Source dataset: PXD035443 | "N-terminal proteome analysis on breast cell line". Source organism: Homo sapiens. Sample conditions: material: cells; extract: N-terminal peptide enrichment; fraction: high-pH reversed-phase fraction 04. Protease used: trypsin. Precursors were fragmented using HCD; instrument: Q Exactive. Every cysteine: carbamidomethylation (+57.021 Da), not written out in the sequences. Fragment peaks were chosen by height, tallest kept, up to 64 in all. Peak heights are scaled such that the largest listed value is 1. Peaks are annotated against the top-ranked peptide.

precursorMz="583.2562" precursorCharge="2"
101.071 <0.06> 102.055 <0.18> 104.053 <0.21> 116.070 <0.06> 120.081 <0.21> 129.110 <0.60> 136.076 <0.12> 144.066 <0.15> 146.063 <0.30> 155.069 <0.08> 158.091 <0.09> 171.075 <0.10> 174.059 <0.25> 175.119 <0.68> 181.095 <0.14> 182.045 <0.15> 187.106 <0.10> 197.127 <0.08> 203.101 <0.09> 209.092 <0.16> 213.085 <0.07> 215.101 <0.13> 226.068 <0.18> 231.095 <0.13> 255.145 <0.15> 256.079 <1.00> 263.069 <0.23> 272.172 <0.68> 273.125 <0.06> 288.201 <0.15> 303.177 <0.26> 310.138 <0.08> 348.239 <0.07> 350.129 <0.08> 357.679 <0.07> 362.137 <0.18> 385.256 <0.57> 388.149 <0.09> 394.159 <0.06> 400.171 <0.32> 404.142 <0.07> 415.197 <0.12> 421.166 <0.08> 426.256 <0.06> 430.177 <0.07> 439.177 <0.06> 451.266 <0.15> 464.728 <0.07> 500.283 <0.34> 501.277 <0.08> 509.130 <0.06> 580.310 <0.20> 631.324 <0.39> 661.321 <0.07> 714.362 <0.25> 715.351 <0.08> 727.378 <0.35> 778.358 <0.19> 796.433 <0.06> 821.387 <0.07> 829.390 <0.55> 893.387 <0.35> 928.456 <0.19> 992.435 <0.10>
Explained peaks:
104.053 → immonium M
146.063 → a1
158.091 → y1-NH3
174.059 → b1
175.119 → y1
255.145 → y2-NH3
272.172 → y2
273.125 → b2
362.137 → int(VDM(+15.99))
385.256 → y3
500.283 → y4
631.324 → y5
714.362 → y6-CH4SO
778.358 → y6
829.390 → y7-CH4SO
893.387 → y7
928.456 → y8-CH4SO
Match: (+42.01)-MVDM(+15.99)MDLPR
Confidence in the match: almost certain, 98%
Alternatives: none close
Modified residues: acetylation on the N-terminus and oxidation on M4 | Elemental formula: C47H80N12O16S3 | Precursor error: +0.1 ppm | Protein's organism: Homo sapiens | Order taken from the database: none